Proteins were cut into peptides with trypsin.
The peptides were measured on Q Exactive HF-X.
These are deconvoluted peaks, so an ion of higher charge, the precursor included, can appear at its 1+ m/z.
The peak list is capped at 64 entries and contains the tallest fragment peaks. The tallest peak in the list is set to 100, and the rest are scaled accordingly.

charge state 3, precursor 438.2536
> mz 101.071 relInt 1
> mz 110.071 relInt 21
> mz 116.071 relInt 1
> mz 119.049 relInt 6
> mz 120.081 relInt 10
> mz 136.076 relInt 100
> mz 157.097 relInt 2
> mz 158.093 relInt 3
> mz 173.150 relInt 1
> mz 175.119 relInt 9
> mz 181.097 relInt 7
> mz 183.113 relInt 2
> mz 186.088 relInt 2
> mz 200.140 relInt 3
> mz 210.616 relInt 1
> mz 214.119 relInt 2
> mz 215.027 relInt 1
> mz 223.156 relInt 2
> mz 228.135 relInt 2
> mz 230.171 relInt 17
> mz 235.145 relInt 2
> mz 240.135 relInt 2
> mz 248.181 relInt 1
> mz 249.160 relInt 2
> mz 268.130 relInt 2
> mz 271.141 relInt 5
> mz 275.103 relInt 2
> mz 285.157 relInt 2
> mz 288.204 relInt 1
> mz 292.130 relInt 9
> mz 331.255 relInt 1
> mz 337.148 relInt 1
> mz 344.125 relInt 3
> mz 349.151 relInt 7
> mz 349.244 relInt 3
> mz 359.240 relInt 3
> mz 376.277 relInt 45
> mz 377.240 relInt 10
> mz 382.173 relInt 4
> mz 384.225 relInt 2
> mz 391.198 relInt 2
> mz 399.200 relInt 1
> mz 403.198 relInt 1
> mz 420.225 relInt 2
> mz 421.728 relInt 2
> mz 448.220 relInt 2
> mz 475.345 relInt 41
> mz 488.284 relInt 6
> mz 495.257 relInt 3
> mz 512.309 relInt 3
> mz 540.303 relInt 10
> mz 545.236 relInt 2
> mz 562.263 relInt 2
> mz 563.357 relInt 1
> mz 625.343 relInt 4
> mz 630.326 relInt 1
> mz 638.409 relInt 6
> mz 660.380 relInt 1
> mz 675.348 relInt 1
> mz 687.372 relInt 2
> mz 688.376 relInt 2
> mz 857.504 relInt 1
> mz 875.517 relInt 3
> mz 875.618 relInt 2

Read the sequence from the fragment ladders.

The precursor appears at m/z 438.2536 with charge 3+; its neutral mass is 1311.739 Da.

Stepping through the y ions from the C-terminus, beginning from water plus a proton (19.018):
y1 376.277: +357.259 = K(+229.16)
y2 475.345: +99.068 = V
y3 638.409: +163.064 = Y
End of the y ladder to MH+: 674.34 = a gap that this step does not resolve

b-ion series, N-terminus onward, starting at 1.007 (a proton):
b2 292.130: +291.123 = possibly Q + Y (order not shown)
b3 349.151: +57.021 = G
b4 448.220: +99.069 = V
b5 562.263: +114.043 = N
b6 675.348: +113.085 = L/I
End of the b ladder to MH+ - H2O: 619.39 = a gap that this step does not resolve

What the steps support is <gap 291.123>GVNLYVK(+229.16); they leave the rest open. L = Leu or Ile.

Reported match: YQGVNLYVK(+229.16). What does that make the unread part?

The gap of 291.123 is YQ, calculated 291.122.
The peptide's calculated mass is 1311.739 Da.

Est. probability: 99%
Ion assignments: 376.277 [y1]; 475.345 [y2]; 638.409 [y3]; 292.130 [b2]; 349.151 [b3]; 448.220 [b4]; 562.263 [b5]; 675.348 [b6]; 275.103 [b2-NH3]; 545.236 [b5-NH3]; 420.225 [a4]; 157.097 [GV internal]; 158.093 [QG-CO internal]; 186.088 [QG internal]; 200.140 [NL-CO internal]; 214.119 [VN internal]; 228.135 [NL internal]; 271.141 [GVN internal]; 285.157 [QGV internal]; 384.225 [GVNL internal]; 391.198 [NLY internal]; 399.200 [QGVN internal]; 101.071 [Q immonium]; 136.076 [Y immonium]; 230.171 [tag ion]